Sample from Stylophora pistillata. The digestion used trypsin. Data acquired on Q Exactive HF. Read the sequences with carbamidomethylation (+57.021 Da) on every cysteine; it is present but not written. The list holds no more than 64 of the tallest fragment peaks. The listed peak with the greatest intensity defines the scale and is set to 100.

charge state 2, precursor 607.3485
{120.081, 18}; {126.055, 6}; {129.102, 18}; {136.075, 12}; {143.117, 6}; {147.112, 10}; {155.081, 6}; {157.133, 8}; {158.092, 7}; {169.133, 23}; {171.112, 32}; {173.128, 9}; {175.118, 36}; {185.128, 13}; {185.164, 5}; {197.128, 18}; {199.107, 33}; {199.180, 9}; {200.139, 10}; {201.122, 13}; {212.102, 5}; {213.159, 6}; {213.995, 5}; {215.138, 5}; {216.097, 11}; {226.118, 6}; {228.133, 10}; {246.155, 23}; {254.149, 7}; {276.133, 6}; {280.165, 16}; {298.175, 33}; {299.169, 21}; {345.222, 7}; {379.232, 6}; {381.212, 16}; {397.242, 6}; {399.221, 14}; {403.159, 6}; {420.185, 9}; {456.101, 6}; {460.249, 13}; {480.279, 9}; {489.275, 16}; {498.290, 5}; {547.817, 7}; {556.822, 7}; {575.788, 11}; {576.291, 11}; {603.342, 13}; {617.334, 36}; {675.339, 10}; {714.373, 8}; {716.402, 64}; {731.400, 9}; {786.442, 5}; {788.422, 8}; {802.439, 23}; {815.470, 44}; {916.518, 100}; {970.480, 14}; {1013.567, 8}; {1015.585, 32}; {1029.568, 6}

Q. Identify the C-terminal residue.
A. Arginine, R.

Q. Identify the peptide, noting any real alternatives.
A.
* TPVTVVQSVQR (secure, 99%)

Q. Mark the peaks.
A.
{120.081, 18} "?"; {126.055, 6} "?"; {129.102, 18} "?"; {136.075, 12} "?"; {143.117, 6} "?"; {147.112, 10} "?"; {155.081, 6} "?"; {157.133, 8} "?"; {158.092, 7} "y1-NH3"; {169.133, 23} "internal-PV-CO"; {171.112, 32} "a2"; {173.128, 9} "internal-VT-CO"; {175.118, 36} "y1"; {185.128, 13} "?"; {185.164, 5} "?"; {197.128, 18} "internal-PV"; {199.107, 33} "b2"; {199.180, 9} "?"; {200.139, 10} "internal-VQ-CO"; {201.122, 13} "internal-VT"; {212.102, 5} "?"; {213.159, 6} "?"; {213.995, 5} "?"; {215.138, 5} "?"; {216.097, 11} "internal-QS"; {226.118, 6} "?"; {228.133, 10} "internal-VQ"; {246.155, 23} "?"; {254.149, 7} "?"; {276.133, 6} "?"; {280.165, 16} "b3-H2O"; {298.175, 33} "b3"; {299.169, 21} "?"; {345.222, 7} "?"; {379.232, 6} "?"; {381.212, 16} "b4-H2O"; {397.242, 6} "internal-PVTV"; {399.221, 14} "b4"; {403.159, 6} "?"; {420.185, 9} "?"; {456.101, 6} "?"; {460.249, 13} "?"; {480.279, 9} "b5-H2O"; {489.275, 16} "y4"; {498.290, 5} "b5"; {547.817, 7} "y10-H2O^2"; {556.822, 7} "y10^2"; {575.788, 11} "?"; {576.291, 11} "?"; {603.342, 13} "?"; {617.334, 36} "y5"; {675.339, 10} "?"; {714.373, 8} "?"; {716.402, 64} "y6"; {731.400, 9} "?"; {786.442, 5} "?"; {788.422, 8} "?"; {802.439, 23} "?"; {815.470, 44} "y7"; {916.518, 100} "y8"; {970.480, 14} "?"; {1013.567, 8} "?"; {1015.585, 32} "y9"; {1029.568, 6} "?"

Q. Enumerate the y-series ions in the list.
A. y1, y4, y5, y6, y7, y8, y9 and y10.

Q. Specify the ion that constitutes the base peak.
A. The identity of the m/z 916.518 peak is y8: the last 8 residues (TVVQSVQR), charge 1+.

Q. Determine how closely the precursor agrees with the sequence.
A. The theoretical value, m/z 607.3486, yields a relative error of -0.2 ppm.